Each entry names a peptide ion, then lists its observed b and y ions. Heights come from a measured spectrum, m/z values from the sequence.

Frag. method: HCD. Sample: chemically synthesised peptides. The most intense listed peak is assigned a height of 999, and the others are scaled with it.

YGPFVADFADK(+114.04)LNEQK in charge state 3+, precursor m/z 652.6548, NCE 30
147.113[450] y1
221.092[400] b2
275.171[340] y2
318.145[110] b3
404.214[200] y3
465.213[80] b4
494.757[210] y7²⁺
518.257[999] y4
564.282[150] b5
603.809[290] y9²⁺
631.341[939] y5
635.319[140] b6
661.323[240] y10²⁺
696.841[509] y11²⁺
746.376[529] y12²⁺
750.346[170] b7
819.910[390] y13²⁺
868.436[509] y14²⁺
873.479[390] y6
896.947[360] y15²⁺
988.506[659] y7
1059.543[410] y8
1206.611[210] y9
1321.638[190] y10
1491.744[70] y12

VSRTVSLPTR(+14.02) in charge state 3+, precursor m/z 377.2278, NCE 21
189.135[40] y1
194.121[340] y3²⁺
250.663[20] y4²⁺
272.166[10] b5²⁺
290.182[50] y2
315.682[50] b6²⁺
343.209[10] b3
372.224[20] b7²⁺
387.235[999] y3
444.257[30] b4
472.288[20] y8²⁺
500.319[50] y4
515.804[500] y9²⁺
543.325[80] b5
587.351[100] y5
630.357[380] b6
743.441[150] b7

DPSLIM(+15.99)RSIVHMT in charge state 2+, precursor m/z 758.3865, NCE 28
120.066[20] y1
213.087[20] b2
251.106[50] y2
300.119[50] b3
388.165[330] y3
413.203[20] b4
458.731[20] b8²⁺
487.233[70] y4
515.273[20] b9²⁺
526.287[30] b5
564.808[60] b10²⁺
600.317[20] y5
608.831[20] y10²⁺
633.337[659] b11²⁺
652.347[20] y11²⁺
687.349[10] y6
698.857[330] b12²⁺
700.873[999] y12²⁺
843.451[20] y7
916.456[20] b8
990.486[40] y8
1029.540[90] b9
1103.570[40] y9
1128.608[310] b10
1216.654[10] y10
1265.667[30] b11

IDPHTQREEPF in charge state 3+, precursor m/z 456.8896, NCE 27
166.086[240] y1
229.118[210] b2
263.139[220] y2
424.722[120] b7²⁺
463.230[20] b4
489.244[20] b8²⁺
522.249[310] y8²⁺
553.765[190] b9²⁺
570.775[999] y9²⁺
602.291[70] b10²⁺
677.325[20] y5
805.384[30] y6
906.432[130] y7
1043.490[20] y8

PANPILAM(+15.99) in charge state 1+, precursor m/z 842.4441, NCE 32
166.053[190] y1
169.097[230] b2
237.090[130] y2
283.140[999] b3
350.174[180] y3
380.193[539] b4
463.258[50] y4
493.277[549] b5
560.311[519] y5
606.361[300] b6
677.398[120] b7

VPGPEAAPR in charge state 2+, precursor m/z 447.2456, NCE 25
197.128[50] b2
254.150[10] b3
320.674[80] y6²⁺
343.209[10] y3
349.185[60] y7²⁺
397.711[999] y8²⁺
414.246[30] y4
543.289[20] y5
640.341[40] y6
697.363[180] y7
794.416[40] y8

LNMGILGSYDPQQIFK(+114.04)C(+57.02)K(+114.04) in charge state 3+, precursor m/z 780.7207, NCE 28
228.134[679] b2
261.156[320] y1
359.175[120] b3
416.196[360] b4
421.186[609] y2
529.280[350] b5
638.827[629] y8²⁺
642.364[140] b6
663.324[490] y3
696.340[260] y9²⁺
786.418[60] b8
810.393[999] y4
821.388[110] y11²⁺
849.899[420] y12²⁺
906.441[669] y13²⁺
923.477[470] y5
949.481[90] b9
962.983[80] y14²⁺
991.494[260] y15²⁺
1051.535[190] y6
1057.014[220] y16²⁺
1064.508[300] b10
1276.647[470] y8
1289.620[110] b12
1391.674[100] y9

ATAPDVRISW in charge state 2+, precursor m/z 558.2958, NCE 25
173.092[90] b2
205.097[50] y1
244.129[10] b3
292.129[40] y2
436.735[999] y7²⁺
472.253[470] y8²⁺
522.777[10] y9²⁺
561.314[40] y4
660.383[100] y5
775.410[80] y6
824.462[30] b8
872.462[629] y7
911.495[50] b9
943.500[180] y8

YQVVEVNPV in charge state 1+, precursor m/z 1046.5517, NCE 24
215.139[90] y2
292.129[100] b2
329.182[130] y3
391.198[220] b3
428.250[20] y4
490.266[210] b4
557.293[100] y5
619.309[490] b5
656.361[80] y6
718.377[869] b6
755.430[40] y7
832.420[999] b7
929.473[70] b8

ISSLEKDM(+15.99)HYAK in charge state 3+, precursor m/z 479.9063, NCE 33
147.113[210] y1
201.123[390] b2
218.150[300] y2
288.155[70] b3
333.157[20] y5²⁺
381.213[200] y3
454.718[120] y7²⁺
518.272[90] y4
519.240[170] y8²⁺
529.253[10] b9²⁺
575.782[240] y9²⁺
610.784[50] b10²⁺
619.298[500] y10²⁺
646.303[10] b11²⁺
662.814[999] y11²⁺
665.308[110] y5
773.404[10] b7
780.334[200] y6
908.429[170] y7
1037.472[150] y8
1150.556[20] y9

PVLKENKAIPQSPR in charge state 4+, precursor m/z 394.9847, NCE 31
136.589[50] y2²⁺
175.119[380] y1
180.106[30] y3²⁺
197.128[370] b2
272.172[539] y2
292.661[370] y5²⁺
310.213[80] b3
331.875[20] b9³⁺
359.204[999] y3
364.225[70] b10³⁺
405.248[90] b7²⁺
406.912[20] b11³⁺
438.307[20] b4
440.766[330] b8²⁺
487.262[400] y4
497.308[190] b9²⁺
545.835[20] b10²⁺
584.315[310] y5
634.359[20] y11²⁺
681.393[20] b6
697.399[10] y6
768.436[20] y7
809.488[20] b7
880.525[50] b8
993.609[20] b9